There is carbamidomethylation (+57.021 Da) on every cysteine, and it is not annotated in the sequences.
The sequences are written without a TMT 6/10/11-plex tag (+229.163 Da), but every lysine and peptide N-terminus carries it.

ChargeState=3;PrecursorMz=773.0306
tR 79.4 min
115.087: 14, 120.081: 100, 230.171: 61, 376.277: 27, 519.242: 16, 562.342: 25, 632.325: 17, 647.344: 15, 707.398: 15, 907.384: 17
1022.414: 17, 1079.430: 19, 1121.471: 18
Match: CELCDDGFFGDPLGEK [90%]
Mods: only the fixed ones
Share of listed intensity explained: 83%
Bonds covered: 7 of 15
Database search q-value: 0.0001
Species: Danio rerio
Residues the ladder does not order: C1-E2, C4-D5, F8-L13, G14-E15
Identified fragments: 376.277 -> y1, 562.342 -> y3, 519.242 -> b2, 632.325 -> b3, 907.384 -> b5, 1022.414 -> b6, 1079.430 -> b7, 120.081 -> imm. F, 230.171 -> intact tag

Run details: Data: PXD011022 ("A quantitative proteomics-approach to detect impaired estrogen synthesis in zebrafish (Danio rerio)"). Organism of origin: Danio rerio. Proteins were cut into peptides with trypsin. Source instrument: Q Exactive.